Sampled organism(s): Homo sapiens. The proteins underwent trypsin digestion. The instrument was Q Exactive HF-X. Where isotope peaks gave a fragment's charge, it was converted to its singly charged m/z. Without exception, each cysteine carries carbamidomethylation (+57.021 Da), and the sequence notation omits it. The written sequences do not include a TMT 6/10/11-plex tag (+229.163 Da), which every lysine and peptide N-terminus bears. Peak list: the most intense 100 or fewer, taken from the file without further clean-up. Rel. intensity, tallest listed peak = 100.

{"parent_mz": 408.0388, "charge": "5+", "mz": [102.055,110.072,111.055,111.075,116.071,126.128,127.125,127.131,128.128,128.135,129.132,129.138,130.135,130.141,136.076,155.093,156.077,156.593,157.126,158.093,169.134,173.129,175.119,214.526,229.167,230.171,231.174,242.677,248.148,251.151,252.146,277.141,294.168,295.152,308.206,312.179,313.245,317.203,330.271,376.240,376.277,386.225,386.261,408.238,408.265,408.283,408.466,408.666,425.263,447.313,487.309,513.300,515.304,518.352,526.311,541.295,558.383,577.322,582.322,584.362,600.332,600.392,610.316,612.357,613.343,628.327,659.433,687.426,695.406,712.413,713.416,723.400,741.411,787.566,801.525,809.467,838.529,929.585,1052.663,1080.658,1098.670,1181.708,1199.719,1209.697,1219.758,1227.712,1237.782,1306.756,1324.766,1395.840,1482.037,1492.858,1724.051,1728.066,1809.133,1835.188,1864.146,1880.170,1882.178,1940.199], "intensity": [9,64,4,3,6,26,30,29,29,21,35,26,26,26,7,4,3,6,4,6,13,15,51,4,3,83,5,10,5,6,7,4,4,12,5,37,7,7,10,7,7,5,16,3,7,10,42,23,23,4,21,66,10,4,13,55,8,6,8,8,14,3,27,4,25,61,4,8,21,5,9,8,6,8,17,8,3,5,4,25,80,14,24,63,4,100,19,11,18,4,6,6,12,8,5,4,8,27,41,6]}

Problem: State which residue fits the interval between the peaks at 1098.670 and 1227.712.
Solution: A residue mass of 129.043, that of glutamate (E), matches the observed gap of 129.042.

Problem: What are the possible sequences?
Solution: SSHSIKEPVSTLHR, 0.99

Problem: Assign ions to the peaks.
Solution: 102.055: immonium E | 110.072: immonium H | 111.075: immonium H isotope | 126.128: reporter | 127.125: reporter | 127.131: reporter | 128.128: reporter | 128.135: reporter | 129.132: reporter | 129.138: reporter | 130.135: reporter | 130.141: reporter | 156.593: y2++ | 158.093: y1-NH3 | 175.119: y1 | 230.171: intact tag | 231.174: intact tag isotope | 251.151: LH internal | 294.168: y2-H2O | 295.152: y2-NH3 | 312.179: y2 | 317.203: b1 | 376.240: a2 | 386.225: b2-H2O | 425.263: y3 | 487.309: KE internal | 513.300: a3 | 526.311: y4 | 541.295: b3 | 558.383: SIK internal | 584.362: KEP internal | 600.332: a4 | 600.392: IKE internal | 610.316: b4-H2O | 613.343: y5 | 628.327: b4 | 687.426: SIKE internal | 712.413: y6 | 713.416: a5 | 723.400: b5-H2O | 741.411: b5 | 809.467: y7 | 1080.658: b6-H2O | 1098.670: b6 | 1199.719: a7 | 1209.697: b7-H2O | 1227.712: b7 | 1306.756: b8-H2O | 1324.766: b8 | 1492.858: b10-H2O